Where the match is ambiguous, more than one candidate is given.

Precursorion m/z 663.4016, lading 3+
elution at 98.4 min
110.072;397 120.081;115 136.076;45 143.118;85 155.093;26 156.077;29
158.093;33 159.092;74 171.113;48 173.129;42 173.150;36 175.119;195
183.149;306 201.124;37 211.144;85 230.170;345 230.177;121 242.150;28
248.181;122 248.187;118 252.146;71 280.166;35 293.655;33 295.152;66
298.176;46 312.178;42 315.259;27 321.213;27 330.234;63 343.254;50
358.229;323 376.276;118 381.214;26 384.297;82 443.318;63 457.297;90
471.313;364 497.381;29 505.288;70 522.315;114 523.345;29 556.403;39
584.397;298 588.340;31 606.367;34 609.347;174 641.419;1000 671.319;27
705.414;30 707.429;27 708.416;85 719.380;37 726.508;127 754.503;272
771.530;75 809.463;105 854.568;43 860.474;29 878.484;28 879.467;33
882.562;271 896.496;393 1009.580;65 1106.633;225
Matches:
1. (+229.16)-QLLGLQPISTVSPLHR: 99%
PTMs: a TMT 6/10/11-plex tag on the N-terminus
Formula: C87[13C]4H155N24[15N]O24
Monoisotopic mass: 1987.1781 Da
Explained intensity: 79%
Backbone bonds with an ion: 14 of 15
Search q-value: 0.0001
Source protein: Protein mono-ADP-ribosyltransferase PARP4 (PARP4, Q9UKK3)
Location: 1702-1717
Species: Homo sapiens
Precursor neutral mass: 1987.183 Da
Ions assigned:
ion	m/z
y(1)	175.119
y(2)	312.178
y(4)	522.315
y(5)	609.347
y(6)	708.416
y(7)	809.463
y(8)	896.496
y(9)	1009.580
y(9)²⁺	505.288
y(10)	1106.633
b(1)	358.229
b(2)	471.313
b(3)	584.397
b(4)	641.419
b(5)	754.503
b(6)	882.562
y(1)-NH3	158.093
y(2)-NH3	295.152
y(8)-H2O	878.484
y(8)-NH3	879.467
a(1)	330.234
a(2)	443.318
a(3)	556.403
a(5)	726.508
a(6)	854.568
int LG-CO	143.118
int LG	171.113
int IS-CO	173.129
int PI-CO	183.149
int IS	201.124
int PI	211.144
int LQ	242.150
int PIS-H2O	280.166
int PIS	298.176
Imm-H	110.072
intact tag	230.170

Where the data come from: Source species: Homo sapiens. Conditions of this sample: run type: fraction series; material: cells; fraction: 8. Cleaved with trypsin. Instrument: Q Exactive HF (fragmentation by HCD).